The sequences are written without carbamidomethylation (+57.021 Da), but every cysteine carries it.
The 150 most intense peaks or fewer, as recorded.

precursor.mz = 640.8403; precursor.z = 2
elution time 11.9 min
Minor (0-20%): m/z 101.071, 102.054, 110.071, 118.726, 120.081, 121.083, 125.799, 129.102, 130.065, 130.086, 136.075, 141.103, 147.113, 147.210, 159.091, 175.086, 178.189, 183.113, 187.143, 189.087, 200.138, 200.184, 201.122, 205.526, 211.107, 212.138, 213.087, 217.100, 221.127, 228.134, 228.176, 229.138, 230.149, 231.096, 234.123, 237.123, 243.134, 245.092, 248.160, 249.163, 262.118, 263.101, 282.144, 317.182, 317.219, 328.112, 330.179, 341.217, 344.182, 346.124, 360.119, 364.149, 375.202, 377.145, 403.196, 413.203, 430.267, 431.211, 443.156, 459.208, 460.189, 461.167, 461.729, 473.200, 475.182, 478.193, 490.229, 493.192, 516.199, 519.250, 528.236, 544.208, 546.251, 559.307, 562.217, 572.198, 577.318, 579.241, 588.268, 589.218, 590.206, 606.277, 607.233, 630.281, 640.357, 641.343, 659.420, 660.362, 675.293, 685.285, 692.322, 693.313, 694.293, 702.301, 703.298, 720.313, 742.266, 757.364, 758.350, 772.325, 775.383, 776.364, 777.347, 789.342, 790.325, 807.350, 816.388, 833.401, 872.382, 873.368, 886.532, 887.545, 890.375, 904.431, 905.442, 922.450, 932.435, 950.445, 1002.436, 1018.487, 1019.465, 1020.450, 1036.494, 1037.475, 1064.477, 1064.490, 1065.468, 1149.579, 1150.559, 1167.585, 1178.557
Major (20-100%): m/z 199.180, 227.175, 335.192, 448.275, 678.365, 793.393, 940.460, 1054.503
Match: LLNFDTELSTK (firm)
Modifications: none | Chemical formula: C57H93N13O20 | Calculated monoisotopic mass: 1279.6660 Da | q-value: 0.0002 | Observed mass: 1279.666 Da
Peaks accounted for:
147.113 y1
248.160 y2
335.192 y3
448.275 y4
577.318 y5
678.365 y6
793.393 y7
940.460 y8
1054.503 y9
1167.585 y10
227.175 b2
341.217 b3
833.401 b7
129.102 y1-H2O
130.086 y1-NH3
230.149 y2-H2O
317.182 y3-H2O
430.267 y4-H2O
559.307 y5-H2O
775.383 y7-H2O
776.364 y7-NH3
922.450 y8-H2O
461.729 y8-H2O^2
1036.494 y9-H2O
1037.475 y9-NH3
1149.579 y10-H2O
1150.559 y10-NH3
199.180 a2
183.113 internal LS-H2O
189.087 internal ST
200.138 internal LN-CO
201.122 internal LS
213.087 internal TE-H2O
228.134 internal LN
231.096 internal TE
234.123 internal NF-CO
243.134 internal EL
262.118 internal NF
263.101 internal FD
328.112 internal DTE-H2O
344.182 internal TEL
346.124 internal DTE
364.149 internal FDT
375.202 internal LNF
377.145 internal NFD
431.211 internal TELS
459.208 internal DTEL
478.193 internal NFDT
490.229 internal LNFD
493.192 internal FDTE
102.054 imm E
120.081 imm F
121.083 imm F+i
200.184 a2+i
228.176 b2+i
229.138 internal LN+i
249.163 y2+i

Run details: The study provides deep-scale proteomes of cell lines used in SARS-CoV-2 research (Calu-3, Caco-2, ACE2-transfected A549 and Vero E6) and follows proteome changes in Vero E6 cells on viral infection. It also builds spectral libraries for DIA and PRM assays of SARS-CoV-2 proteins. Peptides were produced with trypsin as the protease. MS used: Orbitrap Fusion Lumos.